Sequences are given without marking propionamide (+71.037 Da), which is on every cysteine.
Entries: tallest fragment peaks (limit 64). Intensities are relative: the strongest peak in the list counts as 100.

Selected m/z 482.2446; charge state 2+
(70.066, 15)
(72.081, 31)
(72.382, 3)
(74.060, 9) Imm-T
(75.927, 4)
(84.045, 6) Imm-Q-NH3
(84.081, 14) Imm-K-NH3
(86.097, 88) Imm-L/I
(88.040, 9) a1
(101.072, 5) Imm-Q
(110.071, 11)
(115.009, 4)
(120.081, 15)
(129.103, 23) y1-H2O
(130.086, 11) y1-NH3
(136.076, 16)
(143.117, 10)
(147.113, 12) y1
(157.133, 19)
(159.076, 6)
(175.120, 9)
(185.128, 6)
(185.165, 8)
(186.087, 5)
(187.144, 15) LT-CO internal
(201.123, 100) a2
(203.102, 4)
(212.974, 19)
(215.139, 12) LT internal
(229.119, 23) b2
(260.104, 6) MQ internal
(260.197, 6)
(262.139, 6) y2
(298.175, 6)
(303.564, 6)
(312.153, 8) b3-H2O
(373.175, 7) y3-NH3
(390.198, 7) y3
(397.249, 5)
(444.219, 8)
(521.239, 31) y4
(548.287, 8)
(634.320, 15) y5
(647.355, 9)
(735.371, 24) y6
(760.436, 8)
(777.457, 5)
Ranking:
  DLTLMQDK: confident
Modifications: none | Formula: C40H70N10O15S | Monoisotopic mass: 962.4743 Da | Error: +0.4 ppm | Matched intensity: 64%

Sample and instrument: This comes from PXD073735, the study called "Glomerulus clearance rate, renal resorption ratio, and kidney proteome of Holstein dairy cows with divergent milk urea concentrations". Organism(s): Bos taurus. The sample: strain: German Holstein; material: kidney cortex and medulla; medium: total mixed ration, 15% crude protein. Digested with trypsin. Measured on Q Exactive HF.